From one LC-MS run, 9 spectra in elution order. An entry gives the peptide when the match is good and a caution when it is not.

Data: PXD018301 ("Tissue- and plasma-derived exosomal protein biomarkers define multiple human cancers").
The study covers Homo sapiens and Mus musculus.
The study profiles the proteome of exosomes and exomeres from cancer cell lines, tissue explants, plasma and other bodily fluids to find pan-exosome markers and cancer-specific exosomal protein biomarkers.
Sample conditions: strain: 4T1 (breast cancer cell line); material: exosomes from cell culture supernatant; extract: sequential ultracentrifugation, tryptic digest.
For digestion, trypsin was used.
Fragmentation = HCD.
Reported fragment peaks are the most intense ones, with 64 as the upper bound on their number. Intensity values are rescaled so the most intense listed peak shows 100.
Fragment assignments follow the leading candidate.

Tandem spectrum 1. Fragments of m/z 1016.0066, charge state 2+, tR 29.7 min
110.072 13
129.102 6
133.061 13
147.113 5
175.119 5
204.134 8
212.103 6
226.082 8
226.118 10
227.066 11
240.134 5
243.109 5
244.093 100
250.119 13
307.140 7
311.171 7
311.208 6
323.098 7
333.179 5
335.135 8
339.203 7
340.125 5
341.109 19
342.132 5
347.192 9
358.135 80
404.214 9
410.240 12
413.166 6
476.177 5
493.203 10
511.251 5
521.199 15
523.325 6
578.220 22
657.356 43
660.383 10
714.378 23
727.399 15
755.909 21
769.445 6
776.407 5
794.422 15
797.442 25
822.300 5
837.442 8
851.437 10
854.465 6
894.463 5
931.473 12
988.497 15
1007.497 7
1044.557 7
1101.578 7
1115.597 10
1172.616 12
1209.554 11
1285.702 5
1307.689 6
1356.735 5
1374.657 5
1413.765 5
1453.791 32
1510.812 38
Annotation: 110.072 = imm. H | 129.102 = y1-H2O | 147.113 = y1 | 212.103 = internal-PN | 226.082 = b2-H2O | 226.118 = internal-PGA | 227.066 = b2-NH3 | 243.109 = internal-QN | 244.093 = b2 | 311.171 = internal-PNV | 339.203 = internal-PGAI | 340.125 = b3-H2O | 341.109 = b3-NH3 | 347.192 = y3 | 358.135 = b3 | 410.240 = internal-PGAIA | 493.203 = a4 | 511.251 = internal-PNVAE | 521.199 = b4 | 523.325 = internal-PGAIAI | 657.356 = y6 | 755.909 = y14^2+ | 776.407 = y7-H2O | 794.422 = y7 | 837.442 = y15^2+ | 894.463 = y16^2+ | 988.497 = y8 | 1007.497 = prec-NH3^2+ | 1101.578 = y9 | 1172.616 = y10 | 1285.702 = y11 | 1356.735 = y12 | 1374.657 = b12 | 1413.765 = y13 | 1510.812 = y14
Peptide: DQNYPGAIAIH(cam)HPNVAEK (0.55); or DQNYPGAIAIHH(cam)PNVAEK (0.15)
The doubt is over which residue is modified.

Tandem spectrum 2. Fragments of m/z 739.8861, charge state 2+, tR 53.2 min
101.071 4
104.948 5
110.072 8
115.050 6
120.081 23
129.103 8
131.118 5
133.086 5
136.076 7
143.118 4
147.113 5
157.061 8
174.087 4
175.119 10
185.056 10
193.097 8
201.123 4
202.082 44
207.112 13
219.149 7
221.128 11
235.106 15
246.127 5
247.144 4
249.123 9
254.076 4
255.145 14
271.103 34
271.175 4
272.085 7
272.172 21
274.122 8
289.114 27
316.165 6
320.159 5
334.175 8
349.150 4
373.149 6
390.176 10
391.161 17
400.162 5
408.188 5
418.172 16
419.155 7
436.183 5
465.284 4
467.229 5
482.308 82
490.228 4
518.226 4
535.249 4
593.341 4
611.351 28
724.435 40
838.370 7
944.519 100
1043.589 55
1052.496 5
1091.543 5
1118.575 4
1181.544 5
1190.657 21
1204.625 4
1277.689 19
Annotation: no assignments
Peptide: unidentified

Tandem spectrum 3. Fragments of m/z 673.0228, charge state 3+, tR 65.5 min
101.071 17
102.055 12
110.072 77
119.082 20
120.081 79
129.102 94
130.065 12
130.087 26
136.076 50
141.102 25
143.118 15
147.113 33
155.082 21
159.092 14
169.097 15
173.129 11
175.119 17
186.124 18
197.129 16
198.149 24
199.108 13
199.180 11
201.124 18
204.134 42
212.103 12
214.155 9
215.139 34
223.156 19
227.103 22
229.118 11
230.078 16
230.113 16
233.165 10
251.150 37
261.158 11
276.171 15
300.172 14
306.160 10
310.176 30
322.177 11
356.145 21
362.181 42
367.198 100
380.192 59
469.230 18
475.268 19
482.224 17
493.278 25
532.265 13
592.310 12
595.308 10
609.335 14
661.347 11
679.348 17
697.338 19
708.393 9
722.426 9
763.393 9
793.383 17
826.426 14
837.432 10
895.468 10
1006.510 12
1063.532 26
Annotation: 102.055 = a1 | 110.072 = imm. H | 120.081 = imm. F | 129.102 = y1-H2O | 130.087 = y1-NH3 | 136.076 = imm. Y | 147.113 = y1 | 159.092 = imm. W | 199.108 = internal-PE-CO | 215.139 = a2 | 223.156 = internal-IH-CO | 227.103 = internal-PE | 251.150 = internal-IH | 276.171 = internal-FK | 300.172 = internal-LW | 310.176 = y2 | 356.145 = internal-PEE | 362.181 = b3-H2O | 380.192 = b3 | 469.230 = internal-PEEL | 475.268 = b4-H2O | 482.224 = y3 | 493.278 = b4 | 532.265 = y8^2+ | 592.310 = y13^3+ | 595.308 = y4 | 661.347 = b5-H2O | 708.393 = y5 | 826.426 = b6 | 837.432 = y6 | 1063.532 = y8
Peptide: EIHLWFKPEELID(cam)YK (0.65)

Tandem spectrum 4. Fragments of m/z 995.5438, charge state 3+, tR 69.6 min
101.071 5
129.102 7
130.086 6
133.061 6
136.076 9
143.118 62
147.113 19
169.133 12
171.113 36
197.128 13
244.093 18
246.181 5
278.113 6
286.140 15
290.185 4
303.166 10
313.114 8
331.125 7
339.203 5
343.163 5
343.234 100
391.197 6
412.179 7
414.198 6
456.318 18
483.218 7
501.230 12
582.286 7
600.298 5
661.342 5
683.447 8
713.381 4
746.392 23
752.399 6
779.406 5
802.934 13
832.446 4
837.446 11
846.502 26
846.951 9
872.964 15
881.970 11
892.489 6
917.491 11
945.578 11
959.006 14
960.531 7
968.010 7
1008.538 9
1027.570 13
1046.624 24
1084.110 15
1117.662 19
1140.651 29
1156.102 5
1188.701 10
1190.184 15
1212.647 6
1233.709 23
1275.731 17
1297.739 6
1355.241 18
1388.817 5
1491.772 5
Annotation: no assignments
Peptide: no reliable match

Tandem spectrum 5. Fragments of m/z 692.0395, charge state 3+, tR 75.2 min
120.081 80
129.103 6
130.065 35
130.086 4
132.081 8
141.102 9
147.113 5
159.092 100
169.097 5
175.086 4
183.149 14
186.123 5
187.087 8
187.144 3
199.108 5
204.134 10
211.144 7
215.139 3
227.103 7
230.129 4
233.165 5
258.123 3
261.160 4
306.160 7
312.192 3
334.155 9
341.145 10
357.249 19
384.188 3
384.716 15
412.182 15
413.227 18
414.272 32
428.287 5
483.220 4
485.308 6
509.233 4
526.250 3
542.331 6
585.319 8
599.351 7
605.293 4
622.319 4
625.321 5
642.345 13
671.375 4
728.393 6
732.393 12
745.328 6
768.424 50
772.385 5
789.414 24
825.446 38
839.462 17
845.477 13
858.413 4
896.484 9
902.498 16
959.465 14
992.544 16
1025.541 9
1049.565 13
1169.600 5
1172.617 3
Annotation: 120.081 = imm. F | 129.103 = y1-H2O | 130.086 = y1-NH3 | 141.102 = internal-AP-CO | 147.113 = y1 | 159.092 = imm. W | 169.097 = internal-AP | 183.149 = internal-PL-CO | 186.123 = b1 | 199.108 = internal-PE-CO | 211.144 = internal-PL | 227.103 = internal-PE | 230.129 = internal-WA-CO | 233.165 = internal-FI-CO | 258.123 = internal-WA | 261.160 = internal-FI | 306.160 = internal-FW-CO | 334.155 = internal-FW | 341.145 = internal-PEN | 357.249 = y3 | 384.716 = y7^2+ | 412.182 = b3-H2O | 428.287 = y4 | 509.233 = internal-PENAP | 526.250 = b4-NH3 | 542.331 = y5 | 622.319 = internal-PENAPL | 625.321 = b5-NH3 | 642.345 = b5 | 671.375 = y6 | 768.424 = y7 | 772.385 = b6-NH3 | 789.414 = b6 | 839.462 = y8 | 902.498 = b7 | 1025.541 = y9 | 1049.565 = b8 | 1172.617 = y10
Peptide: (cam)-KEDLVFIFWAPENAPLK (0.55); or K(cam)EDLVFIFWAPENAPLK (0.20)
The doubt is over which residue is modified.

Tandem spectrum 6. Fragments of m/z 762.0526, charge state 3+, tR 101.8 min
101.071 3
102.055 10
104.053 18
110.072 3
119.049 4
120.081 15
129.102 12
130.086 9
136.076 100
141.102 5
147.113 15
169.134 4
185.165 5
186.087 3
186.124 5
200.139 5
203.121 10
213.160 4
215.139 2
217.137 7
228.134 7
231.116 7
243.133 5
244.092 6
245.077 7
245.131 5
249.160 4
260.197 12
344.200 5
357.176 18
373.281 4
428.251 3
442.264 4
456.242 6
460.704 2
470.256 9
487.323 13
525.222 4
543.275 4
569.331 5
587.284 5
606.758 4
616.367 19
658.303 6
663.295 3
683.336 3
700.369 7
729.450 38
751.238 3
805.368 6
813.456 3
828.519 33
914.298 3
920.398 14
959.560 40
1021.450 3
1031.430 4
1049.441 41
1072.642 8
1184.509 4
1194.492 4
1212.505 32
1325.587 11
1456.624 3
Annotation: 102.055 = imm. E | 104.053 = imm. M | 120.081 = imm. F | 129.102 = y1-H2O | 130.086 = y1-NH3 | 136.076 = imm. Y | 141.102 = b2-H2O^2+ | 147.113 = y1 | 185.165 = internal-VI-CO | 200.139 = internal-NI-CO | 203.121 = internal-MV-CO | 213.160 = internal-VI | 215.139 = internal-LE-CO | 217.137 = internal-IM-CO | 228.134 = internal-NI | 231.116 = internal-MV | 243.133 = internal-LE | 244.092 = internal-EN | 245.077 = internal-ED | 245.131 = internal-IM | 260.197 = y2 | 344.200 = internal-IMV | 357.176 = internal-IEN | 373.281 = y3 | 428.251 = b3 | 456.242 = internal-VIEN | 460.704 = b7^2+ | 487.323 = y4 | 525.222 = b8^2+ | 543.275 = b4 | 606.758 = b9^2+ | 616.367 = y5 | 658.303 = b5 | 663.295 = b10^2+ | 729.450 = y6 | 805.368 = b6 | 828.519 = y7 | 920.398 = b7 | 959.560 = y8 | 1021.450 = a8 | 1031.430 = b8-H2O | 1049.441 = b8 | 1072.642 = y9 | 1184.509 = a9 | 1194.492 = b9-H2O | 1212.505 = b9 | 1325.587 = b10 | 1456.624 = b11
Peptide: K(cam)LEDDFDEYIMVIENIIK (0.45); or (cam)-KLEDDFDEYIMVIENIIK (0.25); or KLE(cam)DDFDEYIMVIENIIK (0.15)
The doubt is over which residue is modified.

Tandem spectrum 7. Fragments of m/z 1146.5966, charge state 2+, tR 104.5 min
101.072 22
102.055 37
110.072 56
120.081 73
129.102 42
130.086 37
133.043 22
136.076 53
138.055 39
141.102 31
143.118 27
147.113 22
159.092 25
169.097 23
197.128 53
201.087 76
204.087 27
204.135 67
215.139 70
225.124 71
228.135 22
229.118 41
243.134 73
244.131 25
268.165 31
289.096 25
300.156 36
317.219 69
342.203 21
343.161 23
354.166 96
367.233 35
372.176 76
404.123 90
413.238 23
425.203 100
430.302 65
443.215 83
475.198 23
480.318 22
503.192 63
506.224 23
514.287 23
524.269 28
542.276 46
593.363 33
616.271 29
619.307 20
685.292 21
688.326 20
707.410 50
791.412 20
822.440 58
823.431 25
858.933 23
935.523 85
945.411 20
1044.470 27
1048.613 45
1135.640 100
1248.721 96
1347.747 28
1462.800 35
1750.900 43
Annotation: no assignments
Peptide: unknown

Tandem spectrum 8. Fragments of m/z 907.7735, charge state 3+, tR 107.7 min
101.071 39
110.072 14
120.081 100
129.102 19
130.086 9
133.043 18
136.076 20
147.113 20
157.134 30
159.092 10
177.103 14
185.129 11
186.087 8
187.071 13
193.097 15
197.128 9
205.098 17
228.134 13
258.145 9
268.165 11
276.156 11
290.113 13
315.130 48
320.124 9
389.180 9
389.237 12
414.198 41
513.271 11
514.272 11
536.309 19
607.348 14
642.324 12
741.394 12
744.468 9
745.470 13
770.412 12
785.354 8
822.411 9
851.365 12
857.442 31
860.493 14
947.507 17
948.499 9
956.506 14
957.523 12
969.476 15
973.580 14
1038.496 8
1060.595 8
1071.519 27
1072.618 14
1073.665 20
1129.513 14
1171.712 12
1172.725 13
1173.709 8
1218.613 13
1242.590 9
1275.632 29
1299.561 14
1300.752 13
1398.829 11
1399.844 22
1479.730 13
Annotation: 101.071 = imm. Q | 110.072 = imm. H | 120.081 = imm. F | 129.102 = y1-H2O | 130.086 = y1-NH3 | 133.043 = imm. C(cam) | 136.076 = imm. Y | 147.113 = y1 | 157.134 = a2 | 177.103 = internal-GF-CO | 185.129 = b2 | 186.087 = internal-GQ | 205.098 = internal-GF | 258.145 = y2-H2O | 276.156 = y2 | 320.124 = internal-GFD | 389.237 = y3 | 414.198 = internal-IN(deam)GQ | 536.309 = y4 | 607.348 = y5 | 770.412 = y6 | 822.411 = b8 | 857.442 = y7 | 956.506 = y8 | 969.476 = b9 | 1071.519 = y9 | 1129.513 = b10 | 1218.613 = y10 | 1242.590 = b11 | 1275.632 = y11 | 1479.730 = y13
Peptide: AIN(deam)GQHSLFC(cam)LGFGFDVSYAFLEK (0.95)

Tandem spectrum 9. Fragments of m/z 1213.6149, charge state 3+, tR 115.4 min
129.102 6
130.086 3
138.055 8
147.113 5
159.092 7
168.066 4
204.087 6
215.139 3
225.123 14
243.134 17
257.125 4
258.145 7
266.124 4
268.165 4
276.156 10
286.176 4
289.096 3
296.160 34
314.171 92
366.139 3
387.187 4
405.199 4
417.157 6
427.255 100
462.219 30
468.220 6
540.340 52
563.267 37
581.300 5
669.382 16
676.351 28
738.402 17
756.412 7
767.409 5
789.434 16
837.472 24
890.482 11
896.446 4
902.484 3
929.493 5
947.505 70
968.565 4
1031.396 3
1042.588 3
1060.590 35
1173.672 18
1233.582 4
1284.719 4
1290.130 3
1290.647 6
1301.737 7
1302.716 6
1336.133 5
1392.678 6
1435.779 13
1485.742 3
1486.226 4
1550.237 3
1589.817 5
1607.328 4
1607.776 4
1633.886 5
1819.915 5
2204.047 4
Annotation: 129.102 = y1-H2O | 130.086 = y1-NH3 | 147.113 = y1 | 159.092 = imm. W | 215.139 = a2 | 225.123 = b2-H2O | 243.134 = b2 | 257.125 = internal-QQ | 258.145 = y2-H2O | 266.124 = internal-HQ | 276.156 = y2 | 286.176 = a3 | 289.096 = internal-C(cam)Q | 296.160 = b3-H2O | 314.171 = b3 | 387.187 = y3-H2O | 405.199 = y3 | 417.157 = internal-C(cam)QQ | 427.255 = b4 | 462.219 = y4 | 468.220 = internal-TTHQ | 540.340 = b5 | 563.267 = y5 | 669.382 = b6 | 676.351 = y6 | 738.402 = b7-H2O | 756.412 = b7 | 789.434 = y7 | 837.472 = b8-H2O | 890.482 = y8 | 929.493 = y9-H2O | 947.505 = y9 | 968.565 = b9 | 1060.590 = y10 | 1173.672 = y11 | 1233.582 = b21^2+ | 1290.130 = b22^2+ | 1301.737 = y12 | 1336.133 = y23^2+ | 1392.678 = y24^2+ | 1435.779 = b13 | 1550.237 = y27^2+ | 1589.817 = y14 | 1633.886 = b15 | 1819.915 = prec^2+ | 2204.047 = y19
Peptide: (fo)-LTALIESVLTTHQPTWDDC(cam)QQLLGTLLTGEEK (0.90)